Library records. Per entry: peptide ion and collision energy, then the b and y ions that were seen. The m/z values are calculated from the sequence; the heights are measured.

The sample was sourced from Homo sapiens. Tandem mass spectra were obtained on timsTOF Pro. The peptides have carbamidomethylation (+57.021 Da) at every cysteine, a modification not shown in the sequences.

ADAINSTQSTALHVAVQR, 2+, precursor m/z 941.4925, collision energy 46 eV
258.108 (64) b3
303.178 (41) y2
402.246 (68) y3
473.283 (95) y4
485.235 (63) b5
572.352 (79) y5
673.315 (13) b7
709.410 (58) y6
822.494 (100) y7
888.406 (59) b9
893.532 (58) y8
994.579 (34) y9
1081.611 (43) y10
1209.670 (56) y11
1310.634 (26) b13
1397.750 (46) y13
1511.792 (85) y14
1579.807 (25) b16

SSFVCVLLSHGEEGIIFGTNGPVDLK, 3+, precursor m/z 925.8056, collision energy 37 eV
524.277 (49) y10^2
581.239 (43) b5
628.366 (36) y6
742.409 (48) y7
751.851 (100) b14^2
808.393 (58) b15^2
900.479 (46) y9
966.980 (68) b18^2
1047.547 (13) y10
1160.631 (31) y11
1201.096 (35) b23^2
1227.639 (49) y23^2

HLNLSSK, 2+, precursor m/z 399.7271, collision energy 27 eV
251.150 (67) b2
321.177 (87) y3
365.193 (25) b3
434.261 (52) y4
478.277 (51) b4
548.304 (100) y5
565.309 (48) b5
661.388 (38) y6

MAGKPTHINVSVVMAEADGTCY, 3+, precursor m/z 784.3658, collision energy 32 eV
342.112 (88) y2
388.201 (19) b4
418.726 (24) b8^2
443.159 (57) y3
475.747 (43) b9^2
500.181 (17) y4
525.282 (43) b10^2
568.798 (93) b11^2
586.302 (8) b6
615.208 (62) y5
618.332 (92) b12^2
667.866 (63) b13^2
686.245 (44) y6
723.361 (48) b7
733.386 (55) b14^2
768.905 (74) b15^2
815.288 (34) y7
833.426 (83) b16^2
836.445 (24) b8
868.945 (100) b17^2
886.325 (11) y8
926.458 (30) b18^2
954.969 (75) b19^2
1005.493 (51) b20^2
1017.365 (65) y9
1046.495 (37) y19^2
1049.556 (18) b10
1085.508 (55) b21^2
1110.525 (40) y21^2
1116.434 (33) y10
1136.588 (21) b11
1235.656 (37) b12
1334.725 (41) b13